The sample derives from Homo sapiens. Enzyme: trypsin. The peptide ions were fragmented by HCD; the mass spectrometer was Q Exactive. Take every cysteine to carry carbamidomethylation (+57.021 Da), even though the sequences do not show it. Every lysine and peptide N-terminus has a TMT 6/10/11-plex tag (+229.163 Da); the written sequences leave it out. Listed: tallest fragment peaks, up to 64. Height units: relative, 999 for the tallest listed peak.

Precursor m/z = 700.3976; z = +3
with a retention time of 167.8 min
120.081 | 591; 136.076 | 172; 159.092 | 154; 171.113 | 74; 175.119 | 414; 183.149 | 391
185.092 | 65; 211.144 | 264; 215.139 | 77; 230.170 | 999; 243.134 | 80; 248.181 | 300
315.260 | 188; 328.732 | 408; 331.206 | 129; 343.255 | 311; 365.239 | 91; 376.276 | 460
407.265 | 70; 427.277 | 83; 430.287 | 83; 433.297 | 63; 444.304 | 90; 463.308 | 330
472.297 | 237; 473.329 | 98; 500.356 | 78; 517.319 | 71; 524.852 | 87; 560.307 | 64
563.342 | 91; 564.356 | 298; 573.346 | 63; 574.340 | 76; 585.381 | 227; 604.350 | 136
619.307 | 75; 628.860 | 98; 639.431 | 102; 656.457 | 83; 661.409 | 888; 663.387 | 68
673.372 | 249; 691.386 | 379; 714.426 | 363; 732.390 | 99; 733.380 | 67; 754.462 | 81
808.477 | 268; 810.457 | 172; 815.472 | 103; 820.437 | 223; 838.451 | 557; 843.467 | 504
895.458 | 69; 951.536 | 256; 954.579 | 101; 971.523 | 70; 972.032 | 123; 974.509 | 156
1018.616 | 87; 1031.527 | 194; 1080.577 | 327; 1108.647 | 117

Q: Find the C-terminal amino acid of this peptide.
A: Arginine (R)

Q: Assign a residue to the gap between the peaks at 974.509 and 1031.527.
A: Taking the difference yields 57.018, in agreement with glycine (G), residue mass 57.021.

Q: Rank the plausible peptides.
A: {"IELEEMGPSLDLVLRR": "99%"}

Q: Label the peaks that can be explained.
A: 175.12 is y1; 230.17 is whole tag; 315.26 is a1; 328.73 is y5²⁺; 343.26 is b1; 427.28 is y3-NH3; 444.30 is y3; 472.30 is b2; 563.34 is y10²⁺; 585.38 is b3; 628.86 is y11²⁺; 639.43 is y5-NH3; 656.46 is y5; 714.43 is b4; 754.46 is y6-NH3; 815.47 is a5; 843.47 is b5; 954.58 is y8-NH3; 974.51 is b6; 1031.53 is b7; 1108.65 is y10-NH3

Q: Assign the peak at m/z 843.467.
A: The ion at m/z 843.467 is b5, corresponding to the first 5 residues (IELEE), charge 1+.

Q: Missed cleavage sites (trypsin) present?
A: 1 altogether: after R15.

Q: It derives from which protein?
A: Ribosome production factor 2 homolog (RPF2, Q9H7B2), residues 212 to 227.